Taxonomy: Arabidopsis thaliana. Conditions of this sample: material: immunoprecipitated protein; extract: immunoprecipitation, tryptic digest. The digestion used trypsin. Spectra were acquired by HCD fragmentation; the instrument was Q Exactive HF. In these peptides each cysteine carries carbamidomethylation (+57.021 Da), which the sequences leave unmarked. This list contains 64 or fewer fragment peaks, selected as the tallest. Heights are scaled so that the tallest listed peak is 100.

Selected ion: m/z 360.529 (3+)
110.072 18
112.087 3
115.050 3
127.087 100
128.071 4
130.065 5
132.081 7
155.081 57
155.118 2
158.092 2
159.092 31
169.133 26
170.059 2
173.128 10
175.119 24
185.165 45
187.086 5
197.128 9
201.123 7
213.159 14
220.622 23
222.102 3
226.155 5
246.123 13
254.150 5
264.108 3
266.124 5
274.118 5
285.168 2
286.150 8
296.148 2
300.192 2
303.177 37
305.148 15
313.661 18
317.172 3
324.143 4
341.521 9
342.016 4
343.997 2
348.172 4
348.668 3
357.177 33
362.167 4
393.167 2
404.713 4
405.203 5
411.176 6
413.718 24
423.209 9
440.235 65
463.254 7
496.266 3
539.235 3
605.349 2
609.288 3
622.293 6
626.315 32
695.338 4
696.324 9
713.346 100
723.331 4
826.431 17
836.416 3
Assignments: immonium H 110.072 | immonium R-NH3 112.087 | a2 127.087 | b2 155.081 | y1-NH3 158.092 | immonium W 159.092 | PV-CO internal 169.133 | LS-CO internal 173.128 | y1 175.119 | VL-CO internal 185.165 | PV internal 197.128 | LS internal 201.123 | VL internal 213.159 | y3^2 220.622 | a3 226.155 | SW-CO internal 246.123 | b3 254.150 | HQ internal 266.124 | SW internal 274.118 | y2-H2O 285.168 | y2-NH3 286.150 | WH-CO internal 296.148 | VLS internal 300.192 | y2 303.177 | y4-NH3^2 305.148 | y4^2 313.661 | WH internal 324.143 | y8^3 341.521 | y5-H2O^2 348.172 | y5^2 357.177 | SWH-H2O internal 393.167 | y6-H2O^2 404.713 | y6-NH3^2 405.203 | SWH internal 411.176 | y6^2 413.718 | y3-NH3 423.209 | y3 440.235 | y7^2 463.254 | SWHQ internal 539.235 | y4-NH3 609.288 | y4 626.315 | y5-H2O 695.338 | y5-NH3 696.324 | y5 713.346 | y6 826.431
ID: GPVLSWHQR
Probability: 0.99
Modified residues: none
Chemical formula: C49H74N16O12
Calculated monoisotopic mass: 1078.5672 Da
Intensity explained: 93%
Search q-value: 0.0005
Taxon: Arabidopsis thaliana
Measured neutral mass: 1078.565 Da
Peptide ends: one end was not made by the enzyme